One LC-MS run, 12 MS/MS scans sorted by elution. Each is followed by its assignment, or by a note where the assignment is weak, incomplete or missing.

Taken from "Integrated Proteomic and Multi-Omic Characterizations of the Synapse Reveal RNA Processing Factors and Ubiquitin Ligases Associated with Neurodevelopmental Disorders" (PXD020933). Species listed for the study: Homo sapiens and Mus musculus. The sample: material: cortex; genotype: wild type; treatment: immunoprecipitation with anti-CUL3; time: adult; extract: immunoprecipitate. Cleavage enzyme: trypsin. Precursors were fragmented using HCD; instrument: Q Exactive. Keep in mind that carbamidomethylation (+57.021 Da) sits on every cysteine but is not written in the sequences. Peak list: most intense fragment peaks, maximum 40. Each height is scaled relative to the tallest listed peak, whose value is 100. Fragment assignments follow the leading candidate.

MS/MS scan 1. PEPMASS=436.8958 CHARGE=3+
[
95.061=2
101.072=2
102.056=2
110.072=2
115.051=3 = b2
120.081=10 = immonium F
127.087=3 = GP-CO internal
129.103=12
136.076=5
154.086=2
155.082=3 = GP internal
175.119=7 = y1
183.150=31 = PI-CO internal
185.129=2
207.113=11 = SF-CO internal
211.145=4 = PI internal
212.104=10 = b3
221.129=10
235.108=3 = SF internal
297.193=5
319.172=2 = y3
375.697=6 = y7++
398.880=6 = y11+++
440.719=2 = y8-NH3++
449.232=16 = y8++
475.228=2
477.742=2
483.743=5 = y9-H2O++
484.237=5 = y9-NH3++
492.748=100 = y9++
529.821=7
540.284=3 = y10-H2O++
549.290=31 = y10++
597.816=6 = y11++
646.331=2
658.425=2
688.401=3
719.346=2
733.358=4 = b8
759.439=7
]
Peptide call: GGPISFSSSR[Methyl]SGR, 0.65

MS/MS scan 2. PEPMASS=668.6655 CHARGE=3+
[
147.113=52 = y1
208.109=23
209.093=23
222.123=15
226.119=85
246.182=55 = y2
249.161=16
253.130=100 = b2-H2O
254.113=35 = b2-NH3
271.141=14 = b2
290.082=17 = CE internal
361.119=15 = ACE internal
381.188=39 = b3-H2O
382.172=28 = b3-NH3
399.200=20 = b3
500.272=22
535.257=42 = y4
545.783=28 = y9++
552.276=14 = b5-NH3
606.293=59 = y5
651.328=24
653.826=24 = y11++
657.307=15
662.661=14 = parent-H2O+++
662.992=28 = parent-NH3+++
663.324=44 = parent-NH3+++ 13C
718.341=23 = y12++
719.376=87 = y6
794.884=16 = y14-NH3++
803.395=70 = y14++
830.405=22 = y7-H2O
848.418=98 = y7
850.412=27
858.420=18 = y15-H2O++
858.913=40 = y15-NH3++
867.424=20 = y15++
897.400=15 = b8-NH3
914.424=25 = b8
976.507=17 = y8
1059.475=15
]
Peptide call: [Formyl]-NKQGLETDNKELACEVK, 0.90

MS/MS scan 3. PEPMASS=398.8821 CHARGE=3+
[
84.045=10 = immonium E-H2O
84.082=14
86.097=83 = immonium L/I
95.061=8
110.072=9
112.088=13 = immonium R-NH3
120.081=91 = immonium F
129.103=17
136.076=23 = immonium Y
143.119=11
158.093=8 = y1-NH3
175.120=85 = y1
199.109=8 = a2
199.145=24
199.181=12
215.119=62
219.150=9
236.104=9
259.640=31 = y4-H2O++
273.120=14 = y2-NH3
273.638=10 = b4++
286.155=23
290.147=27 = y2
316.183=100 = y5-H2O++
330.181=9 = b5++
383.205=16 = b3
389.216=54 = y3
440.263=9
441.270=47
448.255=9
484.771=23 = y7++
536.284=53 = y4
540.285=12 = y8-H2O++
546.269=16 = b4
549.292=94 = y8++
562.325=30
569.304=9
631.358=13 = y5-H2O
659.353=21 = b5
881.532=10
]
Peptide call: PERYLFVDR, 0.99

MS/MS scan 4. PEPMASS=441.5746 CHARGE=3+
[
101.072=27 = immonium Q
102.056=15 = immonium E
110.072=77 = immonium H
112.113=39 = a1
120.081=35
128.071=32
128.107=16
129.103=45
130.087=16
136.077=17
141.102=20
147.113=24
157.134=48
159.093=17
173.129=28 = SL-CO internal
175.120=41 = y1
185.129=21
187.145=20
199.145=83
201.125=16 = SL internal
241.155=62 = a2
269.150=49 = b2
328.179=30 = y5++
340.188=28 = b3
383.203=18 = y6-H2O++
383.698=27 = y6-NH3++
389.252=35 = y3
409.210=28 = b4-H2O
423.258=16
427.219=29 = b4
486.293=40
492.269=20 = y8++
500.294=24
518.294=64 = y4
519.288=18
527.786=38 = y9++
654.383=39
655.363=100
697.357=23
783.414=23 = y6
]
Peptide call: [Delta:H(2)C(2)]-IEASLQHEITR, 0.85

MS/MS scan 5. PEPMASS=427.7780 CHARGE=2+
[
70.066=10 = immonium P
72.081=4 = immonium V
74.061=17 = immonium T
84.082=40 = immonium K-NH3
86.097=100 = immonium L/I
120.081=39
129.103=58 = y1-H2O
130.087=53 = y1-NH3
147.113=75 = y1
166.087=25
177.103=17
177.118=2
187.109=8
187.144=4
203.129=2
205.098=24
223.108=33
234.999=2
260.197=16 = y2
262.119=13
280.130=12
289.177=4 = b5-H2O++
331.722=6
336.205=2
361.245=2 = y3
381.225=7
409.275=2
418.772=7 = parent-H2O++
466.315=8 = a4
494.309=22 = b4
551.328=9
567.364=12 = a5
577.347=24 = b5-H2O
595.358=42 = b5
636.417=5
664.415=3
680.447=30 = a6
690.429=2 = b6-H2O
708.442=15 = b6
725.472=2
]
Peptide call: [Formyl]-VRLPTLK, 0.75

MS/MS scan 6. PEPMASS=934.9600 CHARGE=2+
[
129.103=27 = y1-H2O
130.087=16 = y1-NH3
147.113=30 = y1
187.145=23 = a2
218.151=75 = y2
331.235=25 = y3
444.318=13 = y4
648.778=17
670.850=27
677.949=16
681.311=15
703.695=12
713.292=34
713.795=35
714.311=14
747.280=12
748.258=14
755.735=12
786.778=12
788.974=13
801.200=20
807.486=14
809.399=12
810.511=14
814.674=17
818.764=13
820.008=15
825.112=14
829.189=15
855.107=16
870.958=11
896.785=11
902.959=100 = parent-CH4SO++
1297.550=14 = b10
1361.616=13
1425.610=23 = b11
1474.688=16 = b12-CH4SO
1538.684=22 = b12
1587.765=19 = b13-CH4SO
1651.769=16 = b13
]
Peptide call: TLNDM[Oxidation]RQ[Deamidated]EYEQLIAK, 0.40; TLN[Deamidated]DM[Oxidation]RQEYEQLIAK, 0.25; TLNDM[Oxidation]RQEYEQ[Deamidated]LIAK, 0.10
The fragments leave the site open.

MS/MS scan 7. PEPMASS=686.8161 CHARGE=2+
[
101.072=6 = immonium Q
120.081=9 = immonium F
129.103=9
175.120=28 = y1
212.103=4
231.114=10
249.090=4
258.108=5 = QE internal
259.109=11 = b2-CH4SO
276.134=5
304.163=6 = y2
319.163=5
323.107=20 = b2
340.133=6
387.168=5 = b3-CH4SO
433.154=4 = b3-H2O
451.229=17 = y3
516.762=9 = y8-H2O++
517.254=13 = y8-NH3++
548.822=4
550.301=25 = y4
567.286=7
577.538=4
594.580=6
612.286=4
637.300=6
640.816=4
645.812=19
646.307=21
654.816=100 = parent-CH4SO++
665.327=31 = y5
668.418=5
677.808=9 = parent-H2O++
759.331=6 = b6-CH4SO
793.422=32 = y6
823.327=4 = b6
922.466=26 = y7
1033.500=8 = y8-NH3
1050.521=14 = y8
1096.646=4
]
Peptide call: [Formyl]-FM[Oxidation]QEKDVFER, 0.85

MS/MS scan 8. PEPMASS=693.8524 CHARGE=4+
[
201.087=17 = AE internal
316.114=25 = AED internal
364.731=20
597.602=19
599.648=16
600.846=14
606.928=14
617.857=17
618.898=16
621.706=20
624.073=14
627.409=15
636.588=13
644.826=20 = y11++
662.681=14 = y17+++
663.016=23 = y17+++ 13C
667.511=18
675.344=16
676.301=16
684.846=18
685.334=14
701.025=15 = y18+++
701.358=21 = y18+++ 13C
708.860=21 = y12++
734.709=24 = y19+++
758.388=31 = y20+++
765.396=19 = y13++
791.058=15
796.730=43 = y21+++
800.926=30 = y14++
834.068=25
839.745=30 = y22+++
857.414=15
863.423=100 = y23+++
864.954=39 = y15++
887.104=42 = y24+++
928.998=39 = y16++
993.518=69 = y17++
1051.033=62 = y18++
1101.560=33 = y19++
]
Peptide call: LAAEDATN[Deamidated]EKQALQGEREGLEETLR, 0.85; LAAEDATNEKQALQGEREGLEETLR selected as M+1, 0.15
Either deamidation, or the instrument picked a heavier isotope.

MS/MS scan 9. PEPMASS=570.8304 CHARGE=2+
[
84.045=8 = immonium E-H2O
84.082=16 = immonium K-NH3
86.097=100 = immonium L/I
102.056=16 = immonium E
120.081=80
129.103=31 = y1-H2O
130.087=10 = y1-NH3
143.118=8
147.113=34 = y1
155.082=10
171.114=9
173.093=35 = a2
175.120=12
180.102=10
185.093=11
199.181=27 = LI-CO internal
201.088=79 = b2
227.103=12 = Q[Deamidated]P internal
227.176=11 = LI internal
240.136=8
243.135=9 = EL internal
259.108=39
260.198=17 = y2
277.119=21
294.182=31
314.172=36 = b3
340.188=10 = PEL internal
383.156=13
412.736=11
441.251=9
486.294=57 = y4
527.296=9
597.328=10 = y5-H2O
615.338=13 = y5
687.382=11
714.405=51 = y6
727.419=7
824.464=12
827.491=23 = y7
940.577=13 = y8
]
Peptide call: AELIVQ[Deamidated]PELK, 0.99

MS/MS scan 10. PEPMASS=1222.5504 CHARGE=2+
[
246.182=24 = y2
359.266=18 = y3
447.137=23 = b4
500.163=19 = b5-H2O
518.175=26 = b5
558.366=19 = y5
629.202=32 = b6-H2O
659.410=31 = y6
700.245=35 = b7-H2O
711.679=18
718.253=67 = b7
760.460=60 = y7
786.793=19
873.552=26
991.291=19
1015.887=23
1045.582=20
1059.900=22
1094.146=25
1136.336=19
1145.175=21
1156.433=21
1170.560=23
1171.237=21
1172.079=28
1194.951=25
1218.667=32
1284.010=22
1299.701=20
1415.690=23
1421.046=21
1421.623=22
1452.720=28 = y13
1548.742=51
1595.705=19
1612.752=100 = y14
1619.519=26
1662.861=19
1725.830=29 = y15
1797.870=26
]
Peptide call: TDDDAEAICSM[Oxidation]CNALTTAQIVK selected as M+1, 0.99

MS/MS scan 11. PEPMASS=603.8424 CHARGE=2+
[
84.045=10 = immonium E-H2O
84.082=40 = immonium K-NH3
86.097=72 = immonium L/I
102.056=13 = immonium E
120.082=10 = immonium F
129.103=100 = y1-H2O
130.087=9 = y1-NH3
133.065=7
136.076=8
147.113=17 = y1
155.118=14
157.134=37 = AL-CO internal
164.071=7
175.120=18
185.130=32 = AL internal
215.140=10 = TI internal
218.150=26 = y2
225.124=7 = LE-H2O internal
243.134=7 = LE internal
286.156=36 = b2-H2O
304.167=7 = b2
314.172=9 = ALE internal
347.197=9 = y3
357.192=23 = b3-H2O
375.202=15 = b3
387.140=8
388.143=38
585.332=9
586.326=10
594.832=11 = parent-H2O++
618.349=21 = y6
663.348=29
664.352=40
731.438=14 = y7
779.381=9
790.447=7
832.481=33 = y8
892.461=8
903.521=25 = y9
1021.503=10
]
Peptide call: [Formyl]-FKATISALEAK, 0.85

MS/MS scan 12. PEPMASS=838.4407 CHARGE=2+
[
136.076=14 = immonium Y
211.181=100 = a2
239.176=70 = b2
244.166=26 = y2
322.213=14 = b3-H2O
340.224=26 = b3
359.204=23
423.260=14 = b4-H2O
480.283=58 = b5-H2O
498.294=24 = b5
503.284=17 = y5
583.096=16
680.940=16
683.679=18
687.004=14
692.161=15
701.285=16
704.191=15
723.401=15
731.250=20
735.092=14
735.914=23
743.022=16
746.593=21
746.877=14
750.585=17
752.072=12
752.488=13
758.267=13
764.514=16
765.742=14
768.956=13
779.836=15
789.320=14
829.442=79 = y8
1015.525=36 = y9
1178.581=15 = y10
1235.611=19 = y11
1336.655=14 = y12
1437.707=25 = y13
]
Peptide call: [Delta:H(2)C(2)]-VLTTGYWPTQSATPK, 0.85